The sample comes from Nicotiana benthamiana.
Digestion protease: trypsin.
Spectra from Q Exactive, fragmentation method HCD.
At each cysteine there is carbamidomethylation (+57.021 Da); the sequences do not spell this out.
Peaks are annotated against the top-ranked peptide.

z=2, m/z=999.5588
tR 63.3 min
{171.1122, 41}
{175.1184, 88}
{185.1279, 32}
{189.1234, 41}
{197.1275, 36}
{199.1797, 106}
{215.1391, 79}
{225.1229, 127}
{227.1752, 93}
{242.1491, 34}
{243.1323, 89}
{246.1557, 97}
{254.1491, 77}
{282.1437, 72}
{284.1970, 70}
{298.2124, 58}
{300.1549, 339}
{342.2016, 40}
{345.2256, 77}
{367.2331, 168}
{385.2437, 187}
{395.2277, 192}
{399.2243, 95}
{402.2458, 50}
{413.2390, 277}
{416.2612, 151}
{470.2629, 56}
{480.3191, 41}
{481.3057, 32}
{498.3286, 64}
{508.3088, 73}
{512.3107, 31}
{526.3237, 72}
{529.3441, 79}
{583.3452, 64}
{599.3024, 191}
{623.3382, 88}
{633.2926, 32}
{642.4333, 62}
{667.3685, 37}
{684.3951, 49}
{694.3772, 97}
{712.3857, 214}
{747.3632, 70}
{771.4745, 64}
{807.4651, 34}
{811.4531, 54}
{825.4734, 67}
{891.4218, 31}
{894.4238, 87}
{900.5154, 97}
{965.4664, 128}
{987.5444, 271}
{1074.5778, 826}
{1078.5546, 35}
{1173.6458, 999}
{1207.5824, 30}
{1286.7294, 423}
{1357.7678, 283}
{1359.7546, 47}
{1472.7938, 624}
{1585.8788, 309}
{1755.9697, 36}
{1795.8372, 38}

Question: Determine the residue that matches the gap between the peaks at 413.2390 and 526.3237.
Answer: Gap of 113.0847 observed, consistent with residue mass 113.0841 for leucine or isoleucine (L/I).

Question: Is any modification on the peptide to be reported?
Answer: Modifications to report: none.

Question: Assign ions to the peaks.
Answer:
175.1184 y1 +R
246.1557 y2 +A
345.2256 y3 +V
416.2612 y4 +A
529.3441 y5 +L
642.4333 y6 +L
771.4745 y7 +E
900.5154 y8 +E
987.5444 y9 +S
1074.5778 y10 +S
1173.6458 y11 +V
1286.7294 y12 +I
1357.7678 y13 +A
1472.7938 y14 +D
1585.8788 y15 +I
1755.9697 y17 +GL
243.1323 b2 +EL
300.1549 b3 +G
413.2390 b4 +L
526.3237 b5 +I
712.3857 b7 +DA
825.4734 b8 +I
225.1229 b2-H2O
282.1437 b3-H2O
395.2277 b4-H2O
508.3088 b5-H2O
623.3382 b6-H2O
694.3772 b7-H2O
807.4651 b8-H2O
215.1391 a2
385.2437 a4
498.3286 a5
684.3951 a7
171.1122 internal LG
185.1279 internal AI
199.1797 internal LI-CO
227.1752 internal LI
242.1491 internal AVA
284.1970 internal LGL
298.2124 internal LLA
342.2016 internal LID
399.2243 internal GLID

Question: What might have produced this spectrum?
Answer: ELGLIDAIVSSEELLAVAR (99%)

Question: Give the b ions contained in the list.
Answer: b2, b3, b4, b5, b7 and b8.

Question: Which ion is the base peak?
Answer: That's y11 at m/z 1173.6458, in other words the last 11 residues (VSSEELLAVAR), charge 1+.

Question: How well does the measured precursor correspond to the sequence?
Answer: The error is -0.7 ppm, given a calculated m/z of 999.5595.